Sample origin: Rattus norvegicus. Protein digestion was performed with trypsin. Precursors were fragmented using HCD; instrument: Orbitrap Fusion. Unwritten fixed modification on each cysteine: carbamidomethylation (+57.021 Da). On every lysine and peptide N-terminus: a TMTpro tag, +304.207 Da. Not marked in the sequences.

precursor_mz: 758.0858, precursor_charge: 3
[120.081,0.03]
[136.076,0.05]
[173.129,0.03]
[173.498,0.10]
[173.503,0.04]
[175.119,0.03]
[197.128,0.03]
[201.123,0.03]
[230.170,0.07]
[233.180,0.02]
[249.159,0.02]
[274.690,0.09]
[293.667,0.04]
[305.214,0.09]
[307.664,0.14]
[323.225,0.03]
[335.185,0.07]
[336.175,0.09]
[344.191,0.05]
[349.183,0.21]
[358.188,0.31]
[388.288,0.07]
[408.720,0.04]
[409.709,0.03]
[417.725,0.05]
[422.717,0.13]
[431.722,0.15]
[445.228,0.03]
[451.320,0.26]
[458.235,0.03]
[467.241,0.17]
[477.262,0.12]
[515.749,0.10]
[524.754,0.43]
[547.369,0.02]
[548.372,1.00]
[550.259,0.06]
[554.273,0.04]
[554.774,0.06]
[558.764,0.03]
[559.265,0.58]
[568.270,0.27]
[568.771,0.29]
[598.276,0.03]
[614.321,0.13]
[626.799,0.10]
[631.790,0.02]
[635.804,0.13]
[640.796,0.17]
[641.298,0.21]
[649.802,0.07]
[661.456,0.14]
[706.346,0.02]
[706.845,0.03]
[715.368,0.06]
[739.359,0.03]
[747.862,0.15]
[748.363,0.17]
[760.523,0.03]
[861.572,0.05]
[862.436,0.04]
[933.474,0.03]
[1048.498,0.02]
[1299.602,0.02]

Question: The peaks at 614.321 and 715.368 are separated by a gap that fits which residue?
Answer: The residue mass of threonine (T) is 101.048, which matches the gap of 101.047.

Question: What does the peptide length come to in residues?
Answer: 15 residues in total.

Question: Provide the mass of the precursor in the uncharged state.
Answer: The expression (m/z − 1.00728) × 3 evaluates to 2271.236 Da.

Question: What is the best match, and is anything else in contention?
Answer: GDHTFADSYITVLPK, high

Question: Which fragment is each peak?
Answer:
- imm. F, 120.081
- imm. Y, 136.076
- TV-CO internal, 173.129
- TV internal, 201.123
- y2²⁺, 274.690
- whole tag, 305.214
- b3²⁺, 307.664
- b4-H2O²⁺, 349.183
- b4²⁺, 358.188
- b5-H2O²⁺, 422.717
- b5²⁺, 431.722
- y1, 451.320
- b6-H2O²⁺, 458.235
- b6²⁺, 467.241
- b2, 477.262
- b7-H2O²⁺, 515.749
- b7²⁺, 524.754
- y2, 548.372
- b8-H2O²⁺, 559.265
- b8²⁺, 568.270
- b8²⁺ M+1, 568.771
- b3, 614.321
- b9-H2O²⁺, 640.796
- b9-H2O²⁺ M+1, 641.298
- b9²⁺, 649.802
- y3, 661.456
- b10²⁺, 706.346
- b10²⁺ M+1, 706.845
- b4, 715.368
- b11-H2O²⁺, 747.862
- b11-H2O²⁺ M+1, 748.363
- y4, 760.523
- y5, 861.572
- b5, 862.436
- b6, 933.474
- b7, 1048.498

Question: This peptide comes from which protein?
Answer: Phosphatidylinositol transfer protein, membrane-associated 2 (Pitpnm2, A0A8I6AUE0), residues 1125 to 1139.

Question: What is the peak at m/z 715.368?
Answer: The signal at m/z 715.368 is annotated b4: the first 4 residues (GDHT), charge 1+.